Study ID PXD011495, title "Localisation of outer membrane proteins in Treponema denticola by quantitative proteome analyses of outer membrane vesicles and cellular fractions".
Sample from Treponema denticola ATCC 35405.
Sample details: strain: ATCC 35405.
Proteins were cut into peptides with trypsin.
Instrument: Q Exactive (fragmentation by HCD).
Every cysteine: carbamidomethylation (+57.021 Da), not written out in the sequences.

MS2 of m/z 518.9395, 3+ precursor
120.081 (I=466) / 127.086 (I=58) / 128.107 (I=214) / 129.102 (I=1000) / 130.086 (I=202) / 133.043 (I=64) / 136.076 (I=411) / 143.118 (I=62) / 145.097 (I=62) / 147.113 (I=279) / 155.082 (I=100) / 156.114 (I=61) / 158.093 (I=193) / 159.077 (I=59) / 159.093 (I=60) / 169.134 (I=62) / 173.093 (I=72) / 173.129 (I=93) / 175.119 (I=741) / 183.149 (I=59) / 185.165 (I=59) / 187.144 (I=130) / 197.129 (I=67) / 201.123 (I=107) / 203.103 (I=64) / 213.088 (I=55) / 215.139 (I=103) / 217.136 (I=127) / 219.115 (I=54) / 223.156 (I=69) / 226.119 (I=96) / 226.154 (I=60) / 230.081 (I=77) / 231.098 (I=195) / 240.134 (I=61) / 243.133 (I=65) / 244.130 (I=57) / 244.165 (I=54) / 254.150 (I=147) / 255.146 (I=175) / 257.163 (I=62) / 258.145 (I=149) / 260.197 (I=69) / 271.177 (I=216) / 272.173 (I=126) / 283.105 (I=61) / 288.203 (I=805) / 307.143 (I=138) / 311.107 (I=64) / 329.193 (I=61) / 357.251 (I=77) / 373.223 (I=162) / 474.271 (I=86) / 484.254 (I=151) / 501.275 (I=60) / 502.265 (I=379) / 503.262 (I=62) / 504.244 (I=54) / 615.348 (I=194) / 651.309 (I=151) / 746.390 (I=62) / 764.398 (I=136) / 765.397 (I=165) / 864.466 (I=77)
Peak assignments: 175.12 y1; 272.17 y2; 373.22 y3; 502.27 y4; 615.35 y5; 746.39 y6; 158.09 y1-NH3; 255.15 y2-NH3; 484.25 y4-H2O; 240.13 int(VGT-H2O); 258.15 int(VGT); 136.08 imm. Y
ID: LKYM[Oxidation]VGTMIETPR
Probability correct: 90%
Lower-ranked matches: LKYMVGTM[Oxidation]IETPR 5%
Mods: oxidation on M4
Mass error: +1.3 ppm
Intensity explained: 29%
Bond coverage: 6 of 12
From protein: Pyruvate, phosphate dikinase (ppdK, Q73MK7)
Protein positions: 755-767
Species: Treponema denticola
Measured neutral mass: 1553.797 Da
Residues the ladder does not order: L1-T7